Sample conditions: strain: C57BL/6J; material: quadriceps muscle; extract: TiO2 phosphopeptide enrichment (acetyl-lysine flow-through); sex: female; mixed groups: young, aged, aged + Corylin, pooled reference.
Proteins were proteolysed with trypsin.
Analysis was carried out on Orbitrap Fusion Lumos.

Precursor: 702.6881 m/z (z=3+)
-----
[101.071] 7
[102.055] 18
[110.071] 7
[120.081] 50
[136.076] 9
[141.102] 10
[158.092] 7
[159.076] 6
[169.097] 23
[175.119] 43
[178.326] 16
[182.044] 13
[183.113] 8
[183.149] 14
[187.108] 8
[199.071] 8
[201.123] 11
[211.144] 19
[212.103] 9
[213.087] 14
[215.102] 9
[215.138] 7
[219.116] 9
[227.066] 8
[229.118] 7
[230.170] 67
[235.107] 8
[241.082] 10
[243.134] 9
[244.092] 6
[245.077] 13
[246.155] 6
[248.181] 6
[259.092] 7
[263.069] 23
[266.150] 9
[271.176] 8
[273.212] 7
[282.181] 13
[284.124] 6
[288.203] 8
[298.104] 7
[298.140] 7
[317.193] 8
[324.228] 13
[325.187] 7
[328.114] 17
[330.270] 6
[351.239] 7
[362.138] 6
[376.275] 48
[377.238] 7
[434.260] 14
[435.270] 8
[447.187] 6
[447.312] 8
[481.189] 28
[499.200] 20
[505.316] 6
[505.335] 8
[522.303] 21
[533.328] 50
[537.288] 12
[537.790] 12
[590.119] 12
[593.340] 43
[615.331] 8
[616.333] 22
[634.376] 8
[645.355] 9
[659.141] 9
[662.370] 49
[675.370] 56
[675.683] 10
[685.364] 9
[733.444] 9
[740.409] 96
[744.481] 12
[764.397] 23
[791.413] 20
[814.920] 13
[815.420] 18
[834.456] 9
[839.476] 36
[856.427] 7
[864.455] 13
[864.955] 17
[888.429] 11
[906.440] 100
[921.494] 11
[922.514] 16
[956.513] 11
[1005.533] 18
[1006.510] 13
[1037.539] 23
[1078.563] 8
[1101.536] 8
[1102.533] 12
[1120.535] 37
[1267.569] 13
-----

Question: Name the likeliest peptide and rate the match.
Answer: [TMT6plex]-FGVEQ[Deamidated]DVDM[Oxidation]VFASFIR [near certain, 99%]

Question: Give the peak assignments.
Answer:
immonium E: 102.055
immonium F: 120.081
y1-NH3: 158.092
y1: 175.119
intact tag: 230.170
y2-NH3: 271.176
y2: 288.203
internal VDM[Oxidation]: 362.138
b1: 377.238
b2: 434.260
y3: 435.270
a3: 505.335
y4: 522.303
b3: 533.328
y5: 593.340
a4: 634.376
b4: 662.370
y6: 740.409
b5: 791.413
y7: 839.476
b6-H2O: 888.429
b6: 906.440
y8-CH4SO: 922.514
y9-CH4SO: 1037.539
y9: 1101.536
b8-H2O: 1102.533
b8: 1120.535
b9: 1267.569

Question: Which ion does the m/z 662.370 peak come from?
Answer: Assignment for m/z 662.370: b4, i.e. the first 4 residues (FGVE), charge 1+.